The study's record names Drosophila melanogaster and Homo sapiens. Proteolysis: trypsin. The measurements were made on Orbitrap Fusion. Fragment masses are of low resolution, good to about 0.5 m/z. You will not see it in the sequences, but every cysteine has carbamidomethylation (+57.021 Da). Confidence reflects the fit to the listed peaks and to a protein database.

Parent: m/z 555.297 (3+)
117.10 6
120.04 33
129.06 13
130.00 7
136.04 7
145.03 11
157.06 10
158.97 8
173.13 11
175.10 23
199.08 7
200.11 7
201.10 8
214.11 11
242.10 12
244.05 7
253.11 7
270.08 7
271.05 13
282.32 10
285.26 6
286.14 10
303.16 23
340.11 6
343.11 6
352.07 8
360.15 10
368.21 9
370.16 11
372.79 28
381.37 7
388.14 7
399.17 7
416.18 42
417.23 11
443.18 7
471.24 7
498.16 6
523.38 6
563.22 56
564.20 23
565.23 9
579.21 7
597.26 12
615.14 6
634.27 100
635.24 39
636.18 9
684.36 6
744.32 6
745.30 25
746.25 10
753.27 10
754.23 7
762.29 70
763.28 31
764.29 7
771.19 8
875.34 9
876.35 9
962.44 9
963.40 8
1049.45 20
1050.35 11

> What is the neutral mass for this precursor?
Evaluating 3 × (m/z − 1.00728) gives 1662.869 Da.

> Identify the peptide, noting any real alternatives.
- GSSGVGGISSLQAFLQR (99%)

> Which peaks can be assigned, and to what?
y1: 175.10
y2: 303.16
y3: 416.18
y4: 563.22
y4++: 282.32
y5: 634.27
y6: 762.29
y7: 875.34
y8: 962.44
y9: 1049.45
b2: 145.03
b5: 388.14
b8: 615.14
b9++: 352.07
y1-H2O: 157.06
y2-NH3: 286.14
y3-NH3: 399.17
y6-H2O: 744.32
b4-H2O: 271.05
b5-H2O: 370.16
b8-H2O: 597.26
b10-H2O: 771.19
a5: 360.15
b16++ or y6-NH3: 745.30
imm(F): 120.04
y3 isotope: 417.23
y4 isotope: 564.20
y5 isotope: 635.24
y6 isotope: 763.28
y9 isotope: 1050.35